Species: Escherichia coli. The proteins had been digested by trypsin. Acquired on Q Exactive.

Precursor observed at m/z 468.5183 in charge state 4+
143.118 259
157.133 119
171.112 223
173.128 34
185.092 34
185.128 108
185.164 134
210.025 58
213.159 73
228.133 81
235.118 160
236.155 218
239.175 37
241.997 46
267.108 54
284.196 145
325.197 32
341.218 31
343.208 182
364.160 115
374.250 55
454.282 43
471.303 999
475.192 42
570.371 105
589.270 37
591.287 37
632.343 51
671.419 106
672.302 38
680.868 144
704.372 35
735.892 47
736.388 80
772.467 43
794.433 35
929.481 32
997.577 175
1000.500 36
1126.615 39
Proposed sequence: VALVQPHEPGATTVPARK, very high
PTMs: none; Matched intensity: 85%; From protein: Beta sliding clamp (dnaN, P0A990); Position in protein: 57-74; Organism: Escherichia coli; Order not shown by the fragments: V1-A2, V4-Q5, P9-A11, A16-K18
Ions assigned:
a2+: 143.118
internal-AL-CO: 157.133
b2+: 171.112
internal-AL: 185.128
internal-LV-CO: 185.164
internal-LV: 213.159
internal-VQ: 228.133
internal-PH: 235.118
y4++: 236.155
internal-HE: 267.108
b3+: 284.196
internal-PAR: 325.197
internal-LVQ: 341.218
internal-PHE: 364.160
y3+: 374.250
y4+: 471.303
y5+: 570.371
internal-PHEPGA: 589.270
y12++: 632.343
y6+: 671.419
y13++: 680.868
y14-H2O++: 735.892
y14-NH3++: 736.388
y7+: 772.467
y15++: 794.433
y10+: 997.577
y11+: 1126.615